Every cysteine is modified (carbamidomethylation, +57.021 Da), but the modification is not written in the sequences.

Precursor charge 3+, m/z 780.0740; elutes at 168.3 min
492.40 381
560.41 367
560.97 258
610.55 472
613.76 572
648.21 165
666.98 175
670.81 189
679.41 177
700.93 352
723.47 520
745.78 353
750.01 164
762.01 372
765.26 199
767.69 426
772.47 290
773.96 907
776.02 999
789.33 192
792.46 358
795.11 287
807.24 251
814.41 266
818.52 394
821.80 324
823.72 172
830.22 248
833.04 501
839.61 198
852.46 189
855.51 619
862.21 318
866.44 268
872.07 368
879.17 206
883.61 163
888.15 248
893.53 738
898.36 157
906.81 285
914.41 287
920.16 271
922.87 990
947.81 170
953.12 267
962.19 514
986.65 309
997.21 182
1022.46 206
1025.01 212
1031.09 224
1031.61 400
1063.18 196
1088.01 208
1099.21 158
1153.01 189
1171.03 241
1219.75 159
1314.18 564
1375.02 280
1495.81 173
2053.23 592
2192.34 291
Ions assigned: 492.40 is y4+; 792.46 is y7+; 893.53 is y8+; 560.41 is y10++; 2053.23 is y18+; 1219.75 is b11+; 610.55 is b11++; 666.98 is b12++; 723.47 is b13++; 773.96 is b14++; 1031.09 is b19++; 2192.34 is b20+; 795.11 is y14-H2O++; 765.26 is b14-H2O++; 1022.46 is b19-H2O++
Call: TIAETSEFNLILITDNADVMK (prob. 90%)
Modified residues: none
Error: +9.7 ppm
Intensity explained: 28%
Bonds covered: 8 of 20
Precursor neutral mass: 2337.200 Da

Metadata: Source species: Desulfonema limicola str. Jadebusen. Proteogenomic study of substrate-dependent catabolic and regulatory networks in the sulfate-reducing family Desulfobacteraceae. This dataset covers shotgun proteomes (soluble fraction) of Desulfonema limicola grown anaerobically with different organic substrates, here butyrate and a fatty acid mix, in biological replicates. The proteins were cleaved with trypsin. Run on Bruker Daltonics amaZon series. Fragment tolerance: 0.5 m/z.